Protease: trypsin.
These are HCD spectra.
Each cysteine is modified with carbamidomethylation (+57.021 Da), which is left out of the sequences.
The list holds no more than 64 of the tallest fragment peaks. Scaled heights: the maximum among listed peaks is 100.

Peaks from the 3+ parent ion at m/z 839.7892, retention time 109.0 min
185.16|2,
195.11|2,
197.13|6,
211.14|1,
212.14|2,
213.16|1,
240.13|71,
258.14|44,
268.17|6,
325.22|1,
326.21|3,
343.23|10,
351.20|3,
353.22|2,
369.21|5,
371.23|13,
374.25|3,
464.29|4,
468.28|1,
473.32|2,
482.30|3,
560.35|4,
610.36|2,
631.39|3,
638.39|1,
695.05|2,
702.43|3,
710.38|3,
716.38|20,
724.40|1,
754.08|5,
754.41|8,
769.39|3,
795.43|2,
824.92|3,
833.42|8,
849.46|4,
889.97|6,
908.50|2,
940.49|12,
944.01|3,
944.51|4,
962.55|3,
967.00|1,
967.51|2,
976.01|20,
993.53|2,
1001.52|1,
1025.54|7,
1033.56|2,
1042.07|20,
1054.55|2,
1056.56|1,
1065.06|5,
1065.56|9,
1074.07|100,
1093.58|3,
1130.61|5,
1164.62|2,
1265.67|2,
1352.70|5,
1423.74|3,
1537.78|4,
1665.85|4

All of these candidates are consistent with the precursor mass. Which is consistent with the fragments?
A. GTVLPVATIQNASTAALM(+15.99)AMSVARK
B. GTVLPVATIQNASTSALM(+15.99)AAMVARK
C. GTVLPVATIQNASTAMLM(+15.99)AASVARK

Choice C (GTVLPVATIQNASTAMLM(+15.99)AASVARK).

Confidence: high, 99%
Identified fragments:
185.16 → internal-VL-CO
197.13 → internal-PV
211.14 → internal-LP
213.16 → internal-VL
240.13 → b(3)-H2O
258.14 → b(3)
268.17 → internal-PVA
343.23 → a(4)
353.22 → b(4)-H2O
369.21 → internal-PVAT
371.23 → b(4)
374.25 → y(3)
468.28 → b(5)
473.32 → y(4)
482.30 → internal-PVATI
560.35 → y(5)
610.36 → internal-PVATIQ
631.39 → y(6)
638.39 → b(7)
702.43 → y(7)
754.08 → y(22) 3+
754.41 → y(22) 3+ iso1
769.39 → y(15) 2+
824.92 → y(16)-NH3 2+
833.42 → y(16) 2+
849.46 → y(8)
889.97 → y(17) 2+
908.50 → y(18)-CH4SO 2+
940.49 → y(18) 2+
944.01 → y(19)-CH4SO 2+
944.51 → y(19)-CH4SO 2+ iso1
962.55 → y(9)
967.00 → y(19)-H2O 2+
967.51 → y(19)-H2O 2+ iso1
976.01 → y(19) 2+
1025.54 → y(20) 2+
1042.07 → y(21)-CH4SO 2+
1065.06 → y(21)-H2O 2+
1065.56 → y(21)-NH3 2+
1074.07 → y(21) 2+
1093.58 → y(10)
1130.61 → y(22) 2+
1164.62 → y(11)
1265.67 → y(12)
1352.70 → y(13)
1423.74 → y(14)
1537.78 → y(15)
1665.85 → y(16)